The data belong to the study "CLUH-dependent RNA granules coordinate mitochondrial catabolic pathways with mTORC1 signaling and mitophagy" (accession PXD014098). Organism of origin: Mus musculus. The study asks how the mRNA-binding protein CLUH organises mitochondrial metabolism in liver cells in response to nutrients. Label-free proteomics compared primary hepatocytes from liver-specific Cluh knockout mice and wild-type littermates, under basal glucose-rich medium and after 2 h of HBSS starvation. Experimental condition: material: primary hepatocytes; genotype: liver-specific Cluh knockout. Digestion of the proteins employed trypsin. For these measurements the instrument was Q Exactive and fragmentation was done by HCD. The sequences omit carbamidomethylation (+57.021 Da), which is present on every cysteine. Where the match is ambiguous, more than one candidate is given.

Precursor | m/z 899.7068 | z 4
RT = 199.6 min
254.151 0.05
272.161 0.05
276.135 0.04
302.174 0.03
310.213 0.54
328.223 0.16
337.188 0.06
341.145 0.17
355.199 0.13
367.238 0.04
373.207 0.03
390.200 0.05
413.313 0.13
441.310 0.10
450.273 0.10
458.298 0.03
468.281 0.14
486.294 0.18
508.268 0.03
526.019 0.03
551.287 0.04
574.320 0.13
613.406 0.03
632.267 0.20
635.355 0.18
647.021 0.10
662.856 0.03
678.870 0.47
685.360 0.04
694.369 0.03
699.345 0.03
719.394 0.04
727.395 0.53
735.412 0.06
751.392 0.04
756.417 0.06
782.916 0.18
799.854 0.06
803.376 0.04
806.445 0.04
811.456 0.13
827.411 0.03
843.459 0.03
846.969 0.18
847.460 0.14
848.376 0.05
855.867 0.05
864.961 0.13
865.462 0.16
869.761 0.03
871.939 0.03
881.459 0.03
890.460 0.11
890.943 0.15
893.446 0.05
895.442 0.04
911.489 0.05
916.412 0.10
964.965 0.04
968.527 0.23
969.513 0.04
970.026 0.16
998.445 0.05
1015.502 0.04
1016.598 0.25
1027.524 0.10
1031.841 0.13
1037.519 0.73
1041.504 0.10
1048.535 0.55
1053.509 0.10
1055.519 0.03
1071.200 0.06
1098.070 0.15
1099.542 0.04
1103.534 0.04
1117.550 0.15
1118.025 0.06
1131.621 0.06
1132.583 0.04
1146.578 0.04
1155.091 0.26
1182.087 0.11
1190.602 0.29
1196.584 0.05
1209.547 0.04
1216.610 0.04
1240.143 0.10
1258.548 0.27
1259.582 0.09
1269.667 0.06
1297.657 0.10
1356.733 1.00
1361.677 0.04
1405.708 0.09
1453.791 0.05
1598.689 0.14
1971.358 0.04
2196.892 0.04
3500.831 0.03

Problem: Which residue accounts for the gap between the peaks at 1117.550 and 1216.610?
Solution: The step is 99.060; valine (V) has residue mass 99.068 and matches it.

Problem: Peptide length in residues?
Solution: A total of 35 residues.

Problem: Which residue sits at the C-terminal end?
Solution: The residue is lysine (K).

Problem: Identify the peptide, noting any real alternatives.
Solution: LASLTPGFSGADVANVCNEAALIAARHLSDAINEK (secure, 99%)

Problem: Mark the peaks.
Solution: 1037.519 y(30)+++; 1048.535 y(19)++; 1190.602 y(22)++; 1155.091 y(21)++; 968.527 y(18)++; 486.294 b(5); 846.969 y(16)++; 1098.070 y(20)++; 1117.550 b(12); 468.281 b(5)-H2O; 1031.841 b(31)+++; 811.456 y(15)++; 574.320 y(5); 1182.087 y(22)-NH3++; 1297.657 y(24)++; 1240.143 y(23)++; 1071.200 y(31)+++; 1269.667 b(14)-H2O; 272.161 b(3); 254.151 b(3)-H2O; 911.489 y(17)++; 390.200 y(3); 1146.578 y(21)-NH3++; 719.394 y(13)++; 1099.542 b(12)-H2O; 1216.610 b(13); 895.442 prec-NH3++++; 1361.677 y(26)++; 367.238 b(4)-H2O; 662.856 y(12)++; 373.207 internal-ASLT; 458.298 a(5); 302.174 internal-SLT

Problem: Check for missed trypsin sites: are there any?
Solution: 1 missed, following R26.